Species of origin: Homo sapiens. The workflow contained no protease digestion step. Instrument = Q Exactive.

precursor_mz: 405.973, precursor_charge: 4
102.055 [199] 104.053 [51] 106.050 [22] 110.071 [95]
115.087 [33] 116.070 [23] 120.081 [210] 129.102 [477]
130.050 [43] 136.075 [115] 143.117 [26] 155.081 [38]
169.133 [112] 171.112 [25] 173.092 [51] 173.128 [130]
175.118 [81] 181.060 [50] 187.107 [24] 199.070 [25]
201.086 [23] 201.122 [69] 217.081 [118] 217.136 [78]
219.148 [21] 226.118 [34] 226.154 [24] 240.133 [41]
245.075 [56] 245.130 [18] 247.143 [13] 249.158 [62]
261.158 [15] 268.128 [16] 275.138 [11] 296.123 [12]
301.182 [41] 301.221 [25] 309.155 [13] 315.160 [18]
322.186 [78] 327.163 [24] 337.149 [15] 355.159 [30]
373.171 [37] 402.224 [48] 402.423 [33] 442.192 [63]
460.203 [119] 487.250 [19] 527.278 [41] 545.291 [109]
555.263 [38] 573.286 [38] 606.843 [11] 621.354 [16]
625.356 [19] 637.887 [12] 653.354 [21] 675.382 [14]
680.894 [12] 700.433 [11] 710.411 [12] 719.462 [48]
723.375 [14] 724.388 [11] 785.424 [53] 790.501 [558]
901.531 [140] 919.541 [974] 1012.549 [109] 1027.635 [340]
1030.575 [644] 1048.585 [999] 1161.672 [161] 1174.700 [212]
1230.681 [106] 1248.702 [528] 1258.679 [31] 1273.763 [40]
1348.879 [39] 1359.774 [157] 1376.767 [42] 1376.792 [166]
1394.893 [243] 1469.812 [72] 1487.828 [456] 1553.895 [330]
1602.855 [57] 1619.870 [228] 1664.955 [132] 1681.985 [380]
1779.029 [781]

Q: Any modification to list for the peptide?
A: No, nothing to report.

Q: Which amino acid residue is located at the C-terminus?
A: Arginine, i.e. R.

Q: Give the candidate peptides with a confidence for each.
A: DEKSLEEARKIFR 99%

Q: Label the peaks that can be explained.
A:
175.12,y1
322.19,y2
719.46,y5
790.50,y6
919.54,y7
1048.59,y8
1161.67,y9
1248.70,y10
1376.79,y11
245.08,b2
373.17,b3
460.20,b4
573.29,b5
901.53,y7-18
1030.58,y8-18
1230.68,y10-18
1359.77,y11-17
1487.83,y12-18
355.16,b3-18
442.19,b4-18
217.08,a2
545.29,a5
173.09,int(EA-28)
173.13,int(SL-28)
201.09,int(EA)
201.12,int(SL)
261.16,int(IF)
102.06,immonium E
120.08,immonium F

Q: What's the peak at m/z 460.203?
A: m/z 460.203 is identified as b4, representing the first 4 residues (DEKS), charge 1+.

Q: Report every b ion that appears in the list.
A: b2, b3, b4 and b5.